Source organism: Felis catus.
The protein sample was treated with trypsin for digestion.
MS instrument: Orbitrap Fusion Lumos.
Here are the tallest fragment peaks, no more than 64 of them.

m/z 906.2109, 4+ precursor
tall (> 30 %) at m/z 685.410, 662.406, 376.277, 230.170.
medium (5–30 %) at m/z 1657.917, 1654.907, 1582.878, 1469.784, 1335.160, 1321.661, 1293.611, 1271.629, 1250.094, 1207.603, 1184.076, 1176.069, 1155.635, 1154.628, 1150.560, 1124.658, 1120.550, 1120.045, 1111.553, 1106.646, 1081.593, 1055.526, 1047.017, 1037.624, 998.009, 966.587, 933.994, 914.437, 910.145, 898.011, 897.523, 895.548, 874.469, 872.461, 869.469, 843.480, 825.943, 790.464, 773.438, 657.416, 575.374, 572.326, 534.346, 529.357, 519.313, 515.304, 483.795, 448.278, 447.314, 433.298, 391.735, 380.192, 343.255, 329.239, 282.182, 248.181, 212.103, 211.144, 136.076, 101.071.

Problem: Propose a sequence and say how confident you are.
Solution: [TMT6plex]-VADGLPLAASMQEDEQSGRDLQQYQSQAK[TMT6plex], probability 0.99

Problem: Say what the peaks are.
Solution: immonium Q 101.071, immonium Y 136.076, internal LP 211.144, cleaved tag 230.170, internal PLA 282.182, b1 329.239, y1 376.277, y2 447.314, b3 515.304, b4 572.326, y3 575.374, a5 657.416, y4 662.406, b5 685.410, y5-NH3 773.438, y5 790.464, y12^2+ 825.943, b7 895.548, b8 966.587, y15^2+ 998.009, b9 1037.624, y16-NH3^2+ 1047.017, y16^2+ 1055.526, y7 1081.593, b10-H2O 1106.646, y17^2+ 1120.045, y17^2+ isotope 1120.550, b10 1124.658, b20^2+ 1150.560, y18^2+ 1184.076, b23^2+ 1335.160